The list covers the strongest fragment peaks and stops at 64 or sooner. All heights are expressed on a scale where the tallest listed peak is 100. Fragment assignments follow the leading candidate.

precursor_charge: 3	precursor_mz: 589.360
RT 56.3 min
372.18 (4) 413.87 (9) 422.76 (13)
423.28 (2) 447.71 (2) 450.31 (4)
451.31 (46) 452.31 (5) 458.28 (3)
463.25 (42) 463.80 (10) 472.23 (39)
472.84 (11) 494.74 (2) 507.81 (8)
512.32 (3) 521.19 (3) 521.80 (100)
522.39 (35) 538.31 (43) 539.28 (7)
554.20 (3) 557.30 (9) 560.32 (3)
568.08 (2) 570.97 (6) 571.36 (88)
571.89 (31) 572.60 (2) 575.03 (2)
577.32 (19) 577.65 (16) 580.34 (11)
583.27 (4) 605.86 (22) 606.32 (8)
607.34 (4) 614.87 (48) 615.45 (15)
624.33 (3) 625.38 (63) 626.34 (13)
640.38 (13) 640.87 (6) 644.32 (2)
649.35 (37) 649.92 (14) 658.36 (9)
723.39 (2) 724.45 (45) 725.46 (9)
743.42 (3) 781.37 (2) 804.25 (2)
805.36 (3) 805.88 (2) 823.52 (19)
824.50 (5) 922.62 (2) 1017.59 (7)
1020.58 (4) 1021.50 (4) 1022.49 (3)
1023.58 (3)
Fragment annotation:
ion	m/z
b4++	372.18
b5-H2O++	413.87
b5++	422.76
y1	451.31
y1 iso1	452.31
b6-H2O++	463.25
b6++	472.23
y7++	512.32
b7++	521.80
y2	538.31
y2 iso1	539.28
b8++	571.36
b9-H2O++	605.86
b9++	614.87
y3	625.38
y3 iso1	626.34
b10-H2O++	649.35
b10++	658.36
y4	724.45
b4	743.42
y5	823.52
y5 iso1	824.50
y6	922.62
y7	1023.58
Matches:
  (+304.21)-TSHITVVVSSK(+304.21) (99%)
Formula: C66[13C]14H138N16[15N]4O23
Monoisotopic mass: 1765.0595 Da
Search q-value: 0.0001
Protein: Large ribosomal subunit protein uL22 (rplV, A0A291QE21)
Position in protein: 101-111
Species: Streptomyces formicae

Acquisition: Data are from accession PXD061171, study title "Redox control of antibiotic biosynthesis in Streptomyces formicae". Sample origin: Streptomyces formicae. Experimental condition: material: whole-cell biomass; medium: SFM agar; time: 5 days growth. Digestion: trypsin. Mass spectrometer Orbitrap Eclipse, fragmentation CID. MS2 resolution: low (0.5 m/z tolerance).